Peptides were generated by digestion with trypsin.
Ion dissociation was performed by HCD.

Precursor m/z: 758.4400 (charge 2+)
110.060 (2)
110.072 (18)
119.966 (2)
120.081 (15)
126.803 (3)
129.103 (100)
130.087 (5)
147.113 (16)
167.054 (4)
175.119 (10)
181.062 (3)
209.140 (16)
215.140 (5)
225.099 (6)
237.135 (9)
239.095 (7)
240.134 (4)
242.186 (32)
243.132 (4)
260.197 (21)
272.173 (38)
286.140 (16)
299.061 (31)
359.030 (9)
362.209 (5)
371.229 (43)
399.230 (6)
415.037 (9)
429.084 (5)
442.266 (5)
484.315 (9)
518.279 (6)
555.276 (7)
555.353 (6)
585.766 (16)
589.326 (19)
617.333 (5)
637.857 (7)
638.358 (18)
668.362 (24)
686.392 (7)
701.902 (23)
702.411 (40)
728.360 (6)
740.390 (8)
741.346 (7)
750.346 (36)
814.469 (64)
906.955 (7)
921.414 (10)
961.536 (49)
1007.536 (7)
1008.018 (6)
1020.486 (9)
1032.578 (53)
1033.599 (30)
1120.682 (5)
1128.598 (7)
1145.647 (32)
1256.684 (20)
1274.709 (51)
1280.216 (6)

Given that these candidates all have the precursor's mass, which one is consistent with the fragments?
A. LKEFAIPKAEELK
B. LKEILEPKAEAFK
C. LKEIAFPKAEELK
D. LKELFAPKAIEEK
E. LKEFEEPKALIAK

Candidate C.

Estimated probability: 99%
Peak annotations: 120.081 Imm-F, 129.103 y1-H2O, 130.087 y1-NH3, 147.113 y1, 215.140 internal EI-CO, 242.186 b2, 243.132 internal EI, 260.197 y2, 371.229 b3, 399.230 y7-NH3^2+, 442.266 internal KEIA, 484.315 b4, 518.279 y4, 555.276 internal PKAEE, 555.353 b5, 589.326 y5, 637.857 y11^2+, 668.362 internal PKAEEL, 701.902 y12^2+, 702.411 b6, 814.469 y7, 961.536 y8, 1032.578 y9, 1145.647 y10, 1256.684 b11, 1274.709 y11